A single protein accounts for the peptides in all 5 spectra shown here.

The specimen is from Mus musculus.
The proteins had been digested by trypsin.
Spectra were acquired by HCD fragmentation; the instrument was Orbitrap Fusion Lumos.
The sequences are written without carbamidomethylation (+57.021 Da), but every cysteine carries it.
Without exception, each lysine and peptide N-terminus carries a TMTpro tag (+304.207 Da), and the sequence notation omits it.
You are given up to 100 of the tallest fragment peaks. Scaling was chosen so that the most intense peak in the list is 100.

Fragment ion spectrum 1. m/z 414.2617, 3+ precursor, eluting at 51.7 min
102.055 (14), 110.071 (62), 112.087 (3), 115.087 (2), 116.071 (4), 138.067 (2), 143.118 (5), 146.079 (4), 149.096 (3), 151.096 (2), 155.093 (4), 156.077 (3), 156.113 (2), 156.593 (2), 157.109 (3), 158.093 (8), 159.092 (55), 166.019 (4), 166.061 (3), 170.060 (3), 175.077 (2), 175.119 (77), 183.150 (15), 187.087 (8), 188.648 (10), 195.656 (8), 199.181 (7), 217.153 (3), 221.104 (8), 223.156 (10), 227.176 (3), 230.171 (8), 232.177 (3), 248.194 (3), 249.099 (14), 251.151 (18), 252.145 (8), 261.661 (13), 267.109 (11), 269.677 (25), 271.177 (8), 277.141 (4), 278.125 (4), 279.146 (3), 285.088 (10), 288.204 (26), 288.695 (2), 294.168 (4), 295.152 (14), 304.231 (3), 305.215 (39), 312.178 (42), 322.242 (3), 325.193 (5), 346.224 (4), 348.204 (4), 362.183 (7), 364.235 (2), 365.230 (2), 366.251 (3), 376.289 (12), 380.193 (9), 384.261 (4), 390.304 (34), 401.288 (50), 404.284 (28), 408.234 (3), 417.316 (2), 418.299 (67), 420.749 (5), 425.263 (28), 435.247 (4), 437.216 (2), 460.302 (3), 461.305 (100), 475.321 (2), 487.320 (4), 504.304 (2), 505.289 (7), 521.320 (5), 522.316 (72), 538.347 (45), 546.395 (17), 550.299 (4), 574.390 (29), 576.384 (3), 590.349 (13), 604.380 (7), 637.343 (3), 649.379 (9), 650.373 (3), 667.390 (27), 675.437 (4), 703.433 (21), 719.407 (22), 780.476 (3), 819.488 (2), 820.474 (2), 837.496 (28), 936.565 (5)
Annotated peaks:
175.119 → y1
288.204 → y2
401.288 → y3
538.347 → y4
269.677 → y4²⁺
667.390 → y5
780.476 → y6
837.496 → y7
404.284 → b1
461.305 → b2
574.390 → b3
703.433 → b4
420.749 → b5²⁺
157.109 → y1-H2O
158.093 → y1-NH3
271.177 → y2-NH3
384.261 → y3-NH3
521.320 → y4-NH3
649.379 → y5-H2O
325.193 → y5-H2O²⁺
819.488 → y7-H2O
820.474 → y7-NH3
376.289 → a1
546.395 → a3
675.437 → a4
199.181 → LL-CO internal
223.156 → HL-CO internal
227.176 → LL internal
249.099 → EH-H2O internal
251.151 → HL internal
267.109 → EH internal
362.183 → IEH-H2O internal
364.235 → HLL internal
380.193 → IEH internal
437.216 → GIEH internal
102.055 → E immonium
110.071 → H immonium
112.087 → R-NH3 immonium
305.215 → tag ion
Peptide call: VGIEHLLR - confident
Probable second peptide in the scan: IWDPIHR (3+), giving y2 312.178, y3 425.263, y4 522.316, b2 604.380, y5 637.343, b3 719.407

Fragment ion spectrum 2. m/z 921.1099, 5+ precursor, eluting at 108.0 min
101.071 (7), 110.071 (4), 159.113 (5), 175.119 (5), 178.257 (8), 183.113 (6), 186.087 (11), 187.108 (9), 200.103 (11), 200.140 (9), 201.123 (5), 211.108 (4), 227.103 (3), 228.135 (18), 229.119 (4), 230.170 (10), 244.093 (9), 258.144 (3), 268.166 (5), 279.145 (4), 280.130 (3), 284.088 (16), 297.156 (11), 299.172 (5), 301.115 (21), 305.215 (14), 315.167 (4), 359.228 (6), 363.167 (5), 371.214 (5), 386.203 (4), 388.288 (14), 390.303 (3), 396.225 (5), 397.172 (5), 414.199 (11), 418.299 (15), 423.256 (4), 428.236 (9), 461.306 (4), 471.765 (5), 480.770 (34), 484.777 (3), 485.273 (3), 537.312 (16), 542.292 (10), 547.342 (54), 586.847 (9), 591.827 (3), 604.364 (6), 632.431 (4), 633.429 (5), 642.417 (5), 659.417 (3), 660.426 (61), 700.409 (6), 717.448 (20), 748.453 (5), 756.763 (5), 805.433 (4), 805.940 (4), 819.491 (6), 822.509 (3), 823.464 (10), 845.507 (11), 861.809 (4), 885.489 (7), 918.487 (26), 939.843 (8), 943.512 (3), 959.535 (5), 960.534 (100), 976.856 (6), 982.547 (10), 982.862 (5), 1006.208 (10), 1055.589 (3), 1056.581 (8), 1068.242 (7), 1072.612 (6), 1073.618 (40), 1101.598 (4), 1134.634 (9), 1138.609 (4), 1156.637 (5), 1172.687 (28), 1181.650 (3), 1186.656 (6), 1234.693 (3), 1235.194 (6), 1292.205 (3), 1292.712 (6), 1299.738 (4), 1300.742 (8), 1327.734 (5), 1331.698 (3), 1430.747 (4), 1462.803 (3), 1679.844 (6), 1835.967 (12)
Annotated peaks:
175.119 → y1
822.509 → y4
1072.612 → y6
1186.656 → y7
396.225 → y7³⁺
1299.738 → y8
1462.803 → y9
805.433 → y10²⁺
1835.967 → y12
918.487 → y12²⁺
1134.634 → y13²⁺
756.763 → y13³⁺
1234.693 → y15²⁺
823.464 → y15³⁺
1292.205 → y16²⁺
861.809 → y16³⁺
1327.734 → y17²⁺
885.489 → y17³⁺
939.843 → y18³⁺
1006.208 → y20³⁺
1068.242 → y22³⁺
418.299 → b1
547.342 → b2
660.426 → b3
717.448 → b4
845.507 → b5
960.534 → b6
1073.618 → b7
1172.687 → b8
1300.742 → b9
484.777 → y5-NH3²⁺
642.417 → b3-H2O
943.512 → b6-NH3
390.303 → a1
632.431 → a3
159.113 → VS-CO internal
183.113 → TV-H2O internal
186.087 → GQ internal
187.108 → VS internal
200.103 → AQ internal
200.140 → VQ-CO internal
201.123 → TV internal
227.103 → PE internal
228.135 → VQ internal
229.119 → DL internal
244.093 → QD internal
258.144 → SVA internal
297.156 → QVS-H2O internal
299.172 → IGQ internal
301.115 → GQD internal
315.167 → QVS internal
363.167 → AQY internal
386.203 → SVAQ internal
414.199 → IGQD internal
633.429 → TVK internal
748.453 → DTVK internal
101.071 → Q immonium
305.215 → tag ion
805.940 → y10²⁺ M+1
1235.194 → y15²⁺ M+1
1292.712 → y16²⁺ M+1
Peptide call: LEIGQDLVQVSVAQYADTVKPEFYLNSYTNKR - confident

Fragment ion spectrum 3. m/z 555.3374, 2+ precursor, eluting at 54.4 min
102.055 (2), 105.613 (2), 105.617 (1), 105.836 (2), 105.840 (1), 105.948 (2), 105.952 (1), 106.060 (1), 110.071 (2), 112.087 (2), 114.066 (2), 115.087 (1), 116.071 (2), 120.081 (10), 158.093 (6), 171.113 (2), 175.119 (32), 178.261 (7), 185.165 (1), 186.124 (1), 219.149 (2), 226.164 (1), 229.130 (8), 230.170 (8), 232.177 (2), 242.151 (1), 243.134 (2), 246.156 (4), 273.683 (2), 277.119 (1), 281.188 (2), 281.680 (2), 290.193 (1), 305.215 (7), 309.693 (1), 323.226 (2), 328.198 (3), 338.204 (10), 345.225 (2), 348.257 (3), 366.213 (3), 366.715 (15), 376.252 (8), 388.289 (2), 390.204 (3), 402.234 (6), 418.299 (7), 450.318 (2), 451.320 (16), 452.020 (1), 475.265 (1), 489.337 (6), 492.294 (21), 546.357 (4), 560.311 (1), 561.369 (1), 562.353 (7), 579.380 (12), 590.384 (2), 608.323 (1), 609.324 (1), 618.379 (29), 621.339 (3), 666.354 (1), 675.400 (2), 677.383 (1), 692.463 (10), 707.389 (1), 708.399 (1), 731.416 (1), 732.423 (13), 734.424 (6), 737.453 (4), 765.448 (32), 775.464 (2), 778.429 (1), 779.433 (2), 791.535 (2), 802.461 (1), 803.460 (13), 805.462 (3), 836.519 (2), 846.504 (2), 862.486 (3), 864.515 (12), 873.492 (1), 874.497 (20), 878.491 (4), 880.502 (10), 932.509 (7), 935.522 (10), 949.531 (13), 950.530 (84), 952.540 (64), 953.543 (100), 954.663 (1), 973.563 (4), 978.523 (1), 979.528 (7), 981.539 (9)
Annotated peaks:
175.119 → y1
246.156 → y2
345.225 → y3
492.294 → y4
621.339 → y5
734.424 → y6
376.252 → b1
489.337 → b2
618.379 → b3
765.448 → b4
864.515 → b5
158.093 → y1-NH3
229.130 → y2-NH3
328.198 → y3-NH3
475.265 → y4-NH3
846.504 → b5-H2O
348.257 → a1
590.384 → a3
737.453 → a4
836.519 → a5
390.204 → LEF internal
102.055 → E immonium
112.087 → R-NH3 immonium
120.081 → F immonium
305.215 → tag ion
Peptide call: ALEFVAR - confident

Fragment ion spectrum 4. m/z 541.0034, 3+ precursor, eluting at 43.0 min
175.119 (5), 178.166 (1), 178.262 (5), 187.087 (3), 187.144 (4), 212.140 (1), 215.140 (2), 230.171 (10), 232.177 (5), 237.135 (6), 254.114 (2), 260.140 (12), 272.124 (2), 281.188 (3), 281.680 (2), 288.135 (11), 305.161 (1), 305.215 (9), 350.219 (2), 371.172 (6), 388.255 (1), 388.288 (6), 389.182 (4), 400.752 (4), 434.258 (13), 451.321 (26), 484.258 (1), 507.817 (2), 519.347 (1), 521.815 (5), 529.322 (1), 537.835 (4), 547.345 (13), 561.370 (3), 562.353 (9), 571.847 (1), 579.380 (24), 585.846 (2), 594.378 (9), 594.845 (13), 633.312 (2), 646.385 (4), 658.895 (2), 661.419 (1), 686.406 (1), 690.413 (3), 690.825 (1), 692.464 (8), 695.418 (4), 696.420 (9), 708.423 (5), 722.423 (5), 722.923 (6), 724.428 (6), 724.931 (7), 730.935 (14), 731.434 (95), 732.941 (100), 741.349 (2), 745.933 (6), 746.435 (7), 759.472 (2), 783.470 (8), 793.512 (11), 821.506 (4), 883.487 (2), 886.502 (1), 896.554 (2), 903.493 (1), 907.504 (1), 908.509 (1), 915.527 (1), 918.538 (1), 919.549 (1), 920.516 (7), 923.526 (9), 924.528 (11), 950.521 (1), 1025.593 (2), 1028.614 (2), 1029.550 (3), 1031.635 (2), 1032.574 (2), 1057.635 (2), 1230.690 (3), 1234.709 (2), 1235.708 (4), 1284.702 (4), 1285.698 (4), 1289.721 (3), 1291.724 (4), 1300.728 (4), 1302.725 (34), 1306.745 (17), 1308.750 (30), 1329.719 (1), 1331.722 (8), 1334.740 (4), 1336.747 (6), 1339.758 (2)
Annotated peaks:
451.321 → y1
579.380 → y2
708.423 → y3
821.506 → y4
537.835 → y6²⁺
594.378 → y7²⁺
434.258 → b1
547.345 → b2
400.752 → b4²⁺
521.815 → b6²⁺
585.846 → b7²⁺
561.370 → y2-H2O
562.353 → y2-NH3
281.680 → y2-NH3²⁺
690.413 → y3-H2O
1057.635 → y6-NH3
783.470 → b4-NH3
896.554 → b5-NH3
1025.593 → b6-NH3
519.347 → a2
305.215 → tag ion
Peptide call: ELPRLEQK - confident

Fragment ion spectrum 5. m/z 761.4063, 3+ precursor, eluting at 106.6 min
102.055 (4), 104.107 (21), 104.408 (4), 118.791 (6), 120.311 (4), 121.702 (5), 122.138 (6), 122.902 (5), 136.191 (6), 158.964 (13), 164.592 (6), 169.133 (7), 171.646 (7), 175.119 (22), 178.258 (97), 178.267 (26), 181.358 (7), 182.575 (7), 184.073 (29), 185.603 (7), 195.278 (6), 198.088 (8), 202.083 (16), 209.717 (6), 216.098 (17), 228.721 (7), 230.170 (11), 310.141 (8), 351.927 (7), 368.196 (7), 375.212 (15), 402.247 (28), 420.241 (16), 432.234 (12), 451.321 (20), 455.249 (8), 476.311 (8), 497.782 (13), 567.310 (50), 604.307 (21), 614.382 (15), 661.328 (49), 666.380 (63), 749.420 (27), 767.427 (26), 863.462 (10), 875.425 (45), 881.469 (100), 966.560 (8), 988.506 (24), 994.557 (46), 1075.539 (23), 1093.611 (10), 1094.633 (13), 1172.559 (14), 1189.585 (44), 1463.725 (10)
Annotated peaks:
175.119 → y1
402.247 → y3
604.307 → y5
661.328 → y6
875.425 → y8
988.506 → y9
1075.539 → y10
1189.585 → y11
420.241 → b1
567.310 → b2
666.380 → b3
767.427 → b4
881.469 → b5
994.557 → b6
1093.611 → b7
1172.559 → y11-NH3
749.420 → b4-H2O
863.462 → b5-H2O
966.560 → a6
184.073 → NS-H2O internal
198.088 → TN-H2O internal
202.083 → NS internal
216.098 → TN internal
Peptide call: DFVTNLVNSLDVGSDNIR - confident

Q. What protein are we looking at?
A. Collagen alpha-3(VI) chain (Col6a3, E9PWQ3).